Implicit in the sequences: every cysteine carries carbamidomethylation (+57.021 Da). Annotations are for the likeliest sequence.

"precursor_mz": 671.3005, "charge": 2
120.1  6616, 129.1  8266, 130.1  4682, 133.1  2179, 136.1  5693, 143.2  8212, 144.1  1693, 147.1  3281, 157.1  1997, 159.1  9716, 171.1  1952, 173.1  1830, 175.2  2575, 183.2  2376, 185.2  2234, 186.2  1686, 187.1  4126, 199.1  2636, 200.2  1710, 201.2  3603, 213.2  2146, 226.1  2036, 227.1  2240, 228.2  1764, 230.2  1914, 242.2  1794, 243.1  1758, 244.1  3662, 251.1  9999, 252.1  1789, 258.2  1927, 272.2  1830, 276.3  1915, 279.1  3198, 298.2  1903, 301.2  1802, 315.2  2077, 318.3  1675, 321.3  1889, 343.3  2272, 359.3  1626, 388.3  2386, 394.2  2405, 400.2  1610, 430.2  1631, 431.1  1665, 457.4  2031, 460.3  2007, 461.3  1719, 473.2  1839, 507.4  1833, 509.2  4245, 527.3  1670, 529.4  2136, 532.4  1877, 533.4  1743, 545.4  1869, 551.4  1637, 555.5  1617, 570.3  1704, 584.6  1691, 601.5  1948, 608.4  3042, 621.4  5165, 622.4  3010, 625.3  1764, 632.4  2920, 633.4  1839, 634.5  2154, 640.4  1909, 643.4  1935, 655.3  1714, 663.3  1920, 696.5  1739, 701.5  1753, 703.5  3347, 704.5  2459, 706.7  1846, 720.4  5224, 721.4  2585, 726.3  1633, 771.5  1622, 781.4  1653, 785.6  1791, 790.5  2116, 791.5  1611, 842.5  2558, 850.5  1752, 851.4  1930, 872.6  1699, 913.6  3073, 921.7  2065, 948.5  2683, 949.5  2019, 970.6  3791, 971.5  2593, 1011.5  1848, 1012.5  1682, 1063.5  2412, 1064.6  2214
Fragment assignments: 129.1 = y1-H2O+, 136.1 = imm Y, 147.1 = y1+, 159.1 = imm W, 251.1 = a2+, 279.1 = b2+, 321.3 = y3+, 394.2 = b3+, 507.4 = y4+, 509.2 = b4+, 621.4 = y6+, 720.4 = y7+, 948.5 = y9+, 949.5 = y9+ iso1, 1063.5 = y10+
Best hit: DYDDIVGGWSSK, 99%
Modifications: none
Elemental formula: C59H84N14O22
Error: -1.5 ppm
Cleavages seen: 8 of 11
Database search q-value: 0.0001
Protein match: phosphoethanolamine N-methyltransferase (A0A913X7V0)
Position in protein: 235-246
Taxon: Exaiptasia diaphana
Observed mass: 1340.586 Da

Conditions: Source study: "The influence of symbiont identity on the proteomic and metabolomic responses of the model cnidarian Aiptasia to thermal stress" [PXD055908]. Species sampled: Exaiptasia diaphana. Conditions of this sample: material: host tissue fraction (symbionts removed). The proteins had been digested by trypsin. Instrument = Orbitrap Fusion Lumos; fragmentation = HCD. MS2 resolution: low (0.5 m/z tolerance).